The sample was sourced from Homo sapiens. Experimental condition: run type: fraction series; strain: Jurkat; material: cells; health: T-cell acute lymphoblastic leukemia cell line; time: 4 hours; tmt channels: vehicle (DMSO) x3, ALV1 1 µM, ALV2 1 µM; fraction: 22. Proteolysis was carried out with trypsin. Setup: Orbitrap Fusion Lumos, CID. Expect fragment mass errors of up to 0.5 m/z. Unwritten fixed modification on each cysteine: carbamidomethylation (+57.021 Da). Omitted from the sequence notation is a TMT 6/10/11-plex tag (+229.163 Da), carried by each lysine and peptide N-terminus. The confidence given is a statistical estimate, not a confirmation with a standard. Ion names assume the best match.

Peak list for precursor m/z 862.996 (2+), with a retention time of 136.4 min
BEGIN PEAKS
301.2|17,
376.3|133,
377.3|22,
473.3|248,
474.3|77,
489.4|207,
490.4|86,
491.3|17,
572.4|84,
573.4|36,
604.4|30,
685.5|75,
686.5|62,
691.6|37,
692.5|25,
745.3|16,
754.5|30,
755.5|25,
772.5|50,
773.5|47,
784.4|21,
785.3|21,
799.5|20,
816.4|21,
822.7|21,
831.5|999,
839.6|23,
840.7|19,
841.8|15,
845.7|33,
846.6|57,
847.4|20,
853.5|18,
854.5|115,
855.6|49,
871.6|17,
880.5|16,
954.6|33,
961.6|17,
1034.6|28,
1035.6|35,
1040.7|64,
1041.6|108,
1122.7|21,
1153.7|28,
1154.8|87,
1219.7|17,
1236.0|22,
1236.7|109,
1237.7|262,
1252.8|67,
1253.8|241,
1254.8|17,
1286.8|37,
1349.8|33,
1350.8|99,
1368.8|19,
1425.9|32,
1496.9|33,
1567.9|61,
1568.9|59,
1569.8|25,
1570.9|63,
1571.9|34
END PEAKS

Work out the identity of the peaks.
473.3 (b3); 489.4 (y2); 376.3 (y1); 854.5 (y5); 1236.7 (b10); 1350.8 (y10-NH3); 490.4 (y2 isotope); 572.4 (b4); 474.3 (b3 isotope); 685.5 (b5); 1252.8 (y9); 1040.7 (y7); 772.5 (b6); 855.6 (y5 isotope); 691.6 (y4); 573.4 (b4 isotope); 754.5 (b6-H2O); 604.4 (y3); 1034.6 (b8); 1153.7 (y8); 377.3 (y1 isotope); 871.6 (b7)

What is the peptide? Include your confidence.
AGDVISVYSDIK (99%)

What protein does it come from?
tRNA (cytosine(72)-C(5))-methyltransferase NSUN6 (NSUN6, Q8TEA1), residues 144 to 155.

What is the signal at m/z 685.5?
At m/z 685.5 the ion is b5, which denotes the first 5 residues (AGDVI), charge 1+.

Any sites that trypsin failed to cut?
No.